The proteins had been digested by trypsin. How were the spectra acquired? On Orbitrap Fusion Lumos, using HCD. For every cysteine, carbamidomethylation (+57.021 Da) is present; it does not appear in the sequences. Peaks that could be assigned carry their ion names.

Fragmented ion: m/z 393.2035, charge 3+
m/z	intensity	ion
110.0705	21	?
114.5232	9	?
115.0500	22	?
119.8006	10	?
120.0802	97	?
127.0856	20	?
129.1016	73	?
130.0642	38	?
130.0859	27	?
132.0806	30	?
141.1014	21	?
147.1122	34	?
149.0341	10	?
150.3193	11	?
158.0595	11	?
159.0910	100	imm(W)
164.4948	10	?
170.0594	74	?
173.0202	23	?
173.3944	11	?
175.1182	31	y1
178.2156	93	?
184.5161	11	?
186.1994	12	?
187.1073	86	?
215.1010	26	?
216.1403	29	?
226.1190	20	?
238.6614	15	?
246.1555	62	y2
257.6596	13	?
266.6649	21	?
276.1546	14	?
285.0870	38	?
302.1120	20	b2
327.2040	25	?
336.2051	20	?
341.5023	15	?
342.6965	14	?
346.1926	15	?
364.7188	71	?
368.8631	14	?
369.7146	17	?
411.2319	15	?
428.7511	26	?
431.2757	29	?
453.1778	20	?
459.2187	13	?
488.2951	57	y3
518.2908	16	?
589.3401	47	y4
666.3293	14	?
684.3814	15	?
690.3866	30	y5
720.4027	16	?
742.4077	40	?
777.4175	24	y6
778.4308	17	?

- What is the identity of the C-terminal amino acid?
  R = arginine.

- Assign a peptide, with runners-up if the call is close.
  1. WDVSTTK[+114.0429]AR	99%

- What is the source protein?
  Bifunctional glutamate/proline--tRNA ligase (EPRS1, P07814), residues 167 to 175.